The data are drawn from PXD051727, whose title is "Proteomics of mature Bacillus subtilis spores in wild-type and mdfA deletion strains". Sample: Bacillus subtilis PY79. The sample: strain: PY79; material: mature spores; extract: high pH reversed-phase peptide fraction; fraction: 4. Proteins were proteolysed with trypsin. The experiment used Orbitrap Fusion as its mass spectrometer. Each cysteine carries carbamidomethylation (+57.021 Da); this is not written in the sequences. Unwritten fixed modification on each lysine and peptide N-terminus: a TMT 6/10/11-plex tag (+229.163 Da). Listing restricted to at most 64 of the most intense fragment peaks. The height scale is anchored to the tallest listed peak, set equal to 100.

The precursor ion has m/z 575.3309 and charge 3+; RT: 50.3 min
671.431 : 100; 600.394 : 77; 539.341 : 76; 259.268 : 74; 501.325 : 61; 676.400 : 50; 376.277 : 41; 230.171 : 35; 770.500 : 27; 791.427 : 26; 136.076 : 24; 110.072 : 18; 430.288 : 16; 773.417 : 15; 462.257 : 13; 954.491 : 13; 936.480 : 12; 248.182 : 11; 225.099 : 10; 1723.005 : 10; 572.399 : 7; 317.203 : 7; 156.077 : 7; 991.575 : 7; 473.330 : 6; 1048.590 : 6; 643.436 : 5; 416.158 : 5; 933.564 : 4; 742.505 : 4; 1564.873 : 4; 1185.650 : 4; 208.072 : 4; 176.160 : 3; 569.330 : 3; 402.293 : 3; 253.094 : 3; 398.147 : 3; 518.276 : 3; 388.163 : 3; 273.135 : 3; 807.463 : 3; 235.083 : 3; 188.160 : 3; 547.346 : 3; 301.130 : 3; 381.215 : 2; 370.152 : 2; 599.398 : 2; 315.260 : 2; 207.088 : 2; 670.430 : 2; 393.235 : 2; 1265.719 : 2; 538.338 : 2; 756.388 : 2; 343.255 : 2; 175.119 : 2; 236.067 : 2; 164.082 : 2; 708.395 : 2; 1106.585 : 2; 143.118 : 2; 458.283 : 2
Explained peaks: 376.28 is y1 +K | 539.34 is y2 +Y | 676.40 is y3 +H | 791.43 is y4 +N(+0.98) | 954.49 is y5 +Y | 317.20 is b1 +S | 430.29 is b2 +L | 501.33 is b3 +A | 600.39 is b4 +V | 671.43 is b5 +A | 770.50 is b6 +V | 933.56 is b7 +Y | 1048.59 is b8 +N(+0.98) | 1185.65 is b9 +H | 773.42 is y4-18 | 402.29 is a2 | 473.33 is a3 | 572.40 is a4 | 643.44 is a5 | 742.51 is a6 | 569.33 is precursor-18^3 | 225.10 is internal-N(+0.98)H-28 | 253.09 is internal-N(+0.98)H | 273.14 is internal-HY-28 | 301.13 is internal-HY | 416.16 is internal-YN(+0.98)H | 110.07 is immonium H | 136.08 is immonium Y | 230.17 is whole tag
Best hit: SLAVAVYN(+0.98)HYK - 99%
Modified residues: deamidation on N8
Molecular formula: C75[13C]8H128N16[15N]2O21
Monoisotopic mass: 1722.9711 Da
Mass error: -0.1 ppm
Share of listed intensity explained: 76%
From protein: ATP-dependent Clp protease ATP-binding subunit ClpX (clpX, P50866)
Organism: Bacillus subtilis
Precursor neutral mass: 1722.971 Da